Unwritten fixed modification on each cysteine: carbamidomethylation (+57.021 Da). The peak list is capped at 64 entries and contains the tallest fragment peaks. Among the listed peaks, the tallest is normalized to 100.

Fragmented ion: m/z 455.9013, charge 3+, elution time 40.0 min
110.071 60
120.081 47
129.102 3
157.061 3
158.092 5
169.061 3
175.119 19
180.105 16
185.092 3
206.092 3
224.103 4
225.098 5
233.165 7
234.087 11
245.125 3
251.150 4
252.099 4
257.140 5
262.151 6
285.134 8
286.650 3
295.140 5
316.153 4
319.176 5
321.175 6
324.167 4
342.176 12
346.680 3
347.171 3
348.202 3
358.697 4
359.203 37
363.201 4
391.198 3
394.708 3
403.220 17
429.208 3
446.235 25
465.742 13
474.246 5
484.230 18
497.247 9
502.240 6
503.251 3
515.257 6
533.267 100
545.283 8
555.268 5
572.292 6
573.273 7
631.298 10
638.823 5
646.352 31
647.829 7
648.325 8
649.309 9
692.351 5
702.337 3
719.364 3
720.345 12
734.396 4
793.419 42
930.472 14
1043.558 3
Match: AN[-17.0265]GPLHFISSPSR - 0.70
Precursor neutral mass: 1364.682 Da
Peak identities: {"y1": 175.12, "y2": 262.15, "y3": 359.20, "y3++": 180.11, "y4": 446.24, "y5": 533.27, "y6": 646.35, "y7": 793.42, "y8": 930.47, "y8++": 465.74, "y9": 1043.56, "y12++": 647.83, "b2": 169.06, "b6": 573.27, "b7": 720.35, "y1-NH3": 158.09, "y2-NH3": 245.13, "y3-NH3": 342.18, "y4-NH3": 429.21, "y5-H2O": 515.26, "y12-H2O++": 638.82, "b6-H2O": 555.27, "b7-H2O": 702.34, "a6": 545.28, "a7": 692.35, "internal SP": 185.09, "internal LH": 251.15, "internal N[-17.0265]GP": 252.10, "internal HF-CO": 257.14, "internal HF": 285.13, "internal PLH": 348.20, "imm(H)": 110.07, "imm(F)": 120.08, "y12++ iso1": 648.33}

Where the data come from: The sample: organism: Brassica napus; material: rapeseed protein isolate; extract: alkaline extraction, acid precipitation, soluble at pH 7.2, ultrafiltration 3 kDa. The protease here was trypsin. The peptide ions were fragmented by HCD; the mass spectrometer was Orbitrap Exploris 480.